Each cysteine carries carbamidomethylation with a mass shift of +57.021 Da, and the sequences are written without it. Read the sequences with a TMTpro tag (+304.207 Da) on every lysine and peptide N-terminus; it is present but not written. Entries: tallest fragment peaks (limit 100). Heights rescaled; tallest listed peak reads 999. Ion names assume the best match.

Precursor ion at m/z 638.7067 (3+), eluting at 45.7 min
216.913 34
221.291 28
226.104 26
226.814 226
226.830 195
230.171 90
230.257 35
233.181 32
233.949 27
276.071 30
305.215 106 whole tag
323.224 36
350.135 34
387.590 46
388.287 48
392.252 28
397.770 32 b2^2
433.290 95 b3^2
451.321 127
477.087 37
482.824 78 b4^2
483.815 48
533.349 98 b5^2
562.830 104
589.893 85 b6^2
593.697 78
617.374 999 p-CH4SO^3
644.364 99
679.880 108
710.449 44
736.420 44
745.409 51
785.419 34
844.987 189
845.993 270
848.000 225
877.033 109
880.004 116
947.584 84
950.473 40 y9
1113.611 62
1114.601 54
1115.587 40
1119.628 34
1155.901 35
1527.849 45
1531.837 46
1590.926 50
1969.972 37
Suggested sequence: KGAVTIATNM(ox)AGR, probability 0.90
PTMs: oxidation on M10
Error: -1.6 ppm
Share of listed intensity explained: 33%
Protein match: Protein translocase subunit SecA (secA, Q6MR29)
Position in protein: 479-491
Neutral mass: 1913.098 Da

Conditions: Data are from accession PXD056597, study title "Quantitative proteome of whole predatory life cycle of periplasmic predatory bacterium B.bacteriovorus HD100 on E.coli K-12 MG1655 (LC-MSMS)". Source species: Bdellovibrio bacteriovorus HD100. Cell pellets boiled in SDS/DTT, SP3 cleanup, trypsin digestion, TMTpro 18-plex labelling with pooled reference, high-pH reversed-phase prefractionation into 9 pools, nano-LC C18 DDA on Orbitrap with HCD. Recorded for this sample: strain: HD100 and K-12 MG1655; material: cell pellet; genotype: wild type; medium: Ca/HEPES buffer. The sample was digested using trypsin. The measurements were made on Orbitrap Fusion Lumos.